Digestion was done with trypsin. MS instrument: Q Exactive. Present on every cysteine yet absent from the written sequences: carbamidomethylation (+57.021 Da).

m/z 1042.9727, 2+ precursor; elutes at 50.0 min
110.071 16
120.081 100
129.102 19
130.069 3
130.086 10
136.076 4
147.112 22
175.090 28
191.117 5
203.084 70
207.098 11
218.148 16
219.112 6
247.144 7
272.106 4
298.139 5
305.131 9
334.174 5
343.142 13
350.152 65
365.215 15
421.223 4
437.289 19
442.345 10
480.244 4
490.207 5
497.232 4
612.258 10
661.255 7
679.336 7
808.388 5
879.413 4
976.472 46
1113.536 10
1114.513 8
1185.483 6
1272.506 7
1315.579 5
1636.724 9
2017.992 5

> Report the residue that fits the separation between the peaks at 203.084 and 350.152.
Gap 147.068: phenylalanine (F), residue mass 147.068.

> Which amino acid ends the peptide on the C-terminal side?
Lysine (K)

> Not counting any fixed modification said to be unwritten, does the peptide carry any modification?
Modifications to report: none.

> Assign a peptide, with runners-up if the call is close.
MAFVSAYSDHPAEAQDFAK, probability 0.99

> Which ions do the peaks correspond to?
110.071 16 imm H
120.081 100 imm F
129.102 19 y(1)-18
130.069 3 ?
130.086 10 y(1)-17
136.076 4 imm Y
147.112 22 y(1)
175.090 28 a(2)
191.117 5 internal-AF-28
203.084 70 b(2)
207.098 11 ?
218.148 16 y(2)
219.112 6 internal-AF
247.144 7 internal-FV
272.106 4 ?
298.139 5 internal-PAE
305.131 9 ?
334.174 5 internal-FVS
343.142 13 ?
350.152 65 b(3)
365.215 15 y(3)
421.223 4 ?
437.289 19 ?
442.345 10 ?
480.244 4 y(4)
490.207 5 ?
497.232 4 internal-PAEAQ
612.258 10 internal-PAEAQD
661.255 7 ?
679.336 7 y(6)
808.388 5 y(7)
879.413 4 y(8)
976.472 46 y(9)
1113.536 10 y(10)
1114.513 8 ?
1185.483 6 ?
1272.506 7 ?
1315.579 5 y(12)
1636.724 9 y(15)
2017.992 5 ?

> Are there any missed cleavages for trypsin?
Missed sites: 0.

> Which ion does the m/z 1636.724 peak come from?
m/z 1636.724 is labelled y(15), which refers to the last 15 residues (SAYSDHPAEAQDFAK), charge 1+.

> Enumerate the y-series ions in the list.
y1, y2, y3, y4, y6, y7, y8, y9, y10, y12 and y15.